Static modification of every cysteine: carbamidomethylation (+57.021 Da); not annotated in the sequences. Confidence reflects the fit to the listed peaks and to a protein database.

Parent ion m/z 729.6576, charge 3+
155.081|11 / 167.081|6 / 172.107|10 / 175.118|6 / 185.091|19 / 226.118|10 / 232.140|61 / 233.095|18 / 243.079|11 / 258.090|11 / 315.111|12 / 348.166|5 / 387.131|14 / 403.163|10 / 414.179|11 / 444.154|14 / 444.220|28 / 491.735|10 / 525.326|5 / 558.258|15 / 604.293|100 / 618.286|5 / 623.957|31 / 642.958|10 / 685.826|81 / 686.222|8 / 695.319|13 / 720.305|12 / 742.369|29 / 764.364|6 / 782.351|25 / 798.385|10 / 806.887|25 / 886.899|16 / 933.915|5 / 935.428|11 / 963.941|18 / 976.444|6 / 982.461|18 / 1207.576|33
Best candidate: EMGPCEIYPQSISHNPN[Deamidated]GR
Chance of being right: 0.99
Modifications: deamidation on N17; Theoretical neutral mass: 2185.9521 Da; Share of listed intensity explained: 89%; Bonds covered: 14 of 18; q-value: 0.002; Residues whose order the peaks leave open: E1-M2, P9-Q10, S11-I12, P16-N17
Annotated peaks: 155.081 is int. GP, 175.118 is y1, 226.118 is int. PQ, 232.140 is y2, 233.095 is a2, 243.079 is b2-H2O, 258.090 is int. PC, 315.111 is int. GPC, 348.166 is y6²⁺, 387.131 is int. PCE, 403.163 is int. CEI, 444.154 is int. GPCE, 444.220 is y4, 491.735 is y9²⁺, 558.258 is y5, 604.293 is y11²⁺, 623.957 is y16³⁺, 642.958 is y17³⁺, 685.826 is y12²⁺, 686.222 is b6-H2O, 695.319 is y6, 742.369 is y13²⁺, 782.351 is y7, 798.385 is y14-NH3²⁺, 806.887 is y14²⁺, 886.899 is y15²⁺, 935.428 is y16²⁺, 963.941 is y17²⁺, 982.461 is y9, 1207.576 is y11

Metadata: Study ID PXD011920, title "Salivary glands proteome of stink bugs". Comparative proteomics of salivary glands from two phytophagous stink bugs, the invasive brown marmorated stink bug and the native southern green stink bug, to characterise salivary proteins potentially involved in plant-insect interactions. Salivary glands were dissected from mature females of each species and analysed by LC-MS/MS. Salivary glands of four mature females per species dissected, sonicated in extraction buffer, centrifuged; reduced, alkylated, 2D Clean-Up Kit, in-solution trypsin digestion; nanoLC-ESI Q Exactive Plus, positive mode. Experimental condition: material: salivary glands (mature females); extract: soluble protein, trypsin digest. Protease used: trypsin. The data come from Q Exactive Plus.